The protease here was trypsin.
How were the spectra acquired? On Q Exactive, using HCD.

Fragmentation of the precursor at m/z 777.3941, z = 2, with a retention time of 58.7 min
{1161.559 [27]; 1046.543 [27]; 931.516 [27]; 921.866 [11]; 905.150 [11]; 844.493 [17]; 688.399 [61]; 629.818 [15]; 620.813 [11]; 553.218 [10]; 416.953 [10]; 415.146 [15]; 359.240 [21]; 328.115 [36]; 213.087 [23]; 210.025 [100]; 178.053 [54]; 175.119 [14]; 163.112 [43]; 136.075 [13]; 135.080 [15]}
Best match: (pyro)-QIAPDDSGVTLDALR
Match probability: 0.99
Runners-up: none in contention
Chemical formula: C66H108N18O25
Calculated mass: 1552.7733 Da
Explained intensity: 48%
Precursor neutral mass: 1552.774 Da
Residues the ladder does not order: Q1-A3, G8-V9, T10-D12, A13-L14
Ion assignments: 688.399 -> y6+ | 328.115 -> internal PDD | 1161.559 -> y11+ | 1046.543 -> y10+ | 931.516 -> y9+ | 359.240 -> y3+ | 844.493 -> y8+ | 415.146 -> internal PDDS | 629.818 -> y12++ | 175.119 -> y1+ | 620.813 -> y12-H2O++